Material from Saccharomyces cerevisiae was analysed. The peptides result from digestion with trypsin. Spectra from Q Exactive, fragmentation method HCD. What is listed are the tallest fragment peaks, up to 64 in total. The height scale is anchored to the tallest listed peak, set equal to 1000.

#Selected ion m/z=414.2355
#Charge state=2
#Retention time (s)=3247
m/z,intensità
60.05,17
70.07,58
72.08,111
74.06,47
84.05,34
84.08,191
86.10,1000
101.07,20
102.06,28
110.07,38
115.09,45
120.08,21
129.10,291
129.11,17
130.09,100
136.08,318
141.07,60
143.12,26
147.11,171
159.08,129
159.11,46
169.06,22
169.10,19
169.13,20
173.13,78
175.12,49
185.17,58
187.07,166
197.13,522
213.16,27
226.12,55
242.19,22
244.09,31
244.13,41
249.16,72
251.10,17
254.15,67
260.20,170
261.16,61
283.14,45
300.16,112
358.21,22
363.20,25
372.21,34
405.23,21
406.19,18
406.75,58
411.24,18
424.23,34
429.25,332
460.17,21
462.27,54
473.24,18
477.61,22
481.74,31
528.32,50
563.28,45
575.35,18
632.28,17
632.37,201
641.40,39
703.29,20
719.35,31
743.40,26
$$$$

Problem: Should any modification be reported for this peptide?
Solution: No.

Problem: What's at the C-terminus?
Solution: Lysine, i.e. K.

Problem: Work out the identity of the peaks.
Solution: y1 +K (147.11); y2 +N (261.16); y4 +PA (429.25); y5 +V (528.32); y6 +L (641.40); b2 +GE (187.07); b3 +L (300.16); y1-H2O (129.10); y1-NH3 (130.09); y2-NH3 (244.13); y4-H2O (411.24); b2-H2O (169.06); a2 (159.08); p-H2O++ (405.23); int. PA (169.10); int. VP-CO (169.13); int. LV-CO (185.17); int. VP (197.13); int. LV (213.16); int. PAN (283.14); Imm-P (70.07); Imm-V (72.08); Imm-E-H2O (84.05); Imm-K-NH3 (84.08); Imm-L/I (86.10); Imm-E (102.06)

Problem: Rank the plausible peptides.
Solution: GELVPANK (prob. 99%)

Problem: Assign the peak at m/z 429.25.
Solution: m/z 429.25, ion y4, the last 4 residues (PANK), charge 1+.

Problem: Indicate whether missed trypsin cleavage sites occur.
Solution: No missed sites.

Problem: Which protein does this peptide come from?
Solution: Pescadillo homolog (NOP7, P53261), residues 439 to 446.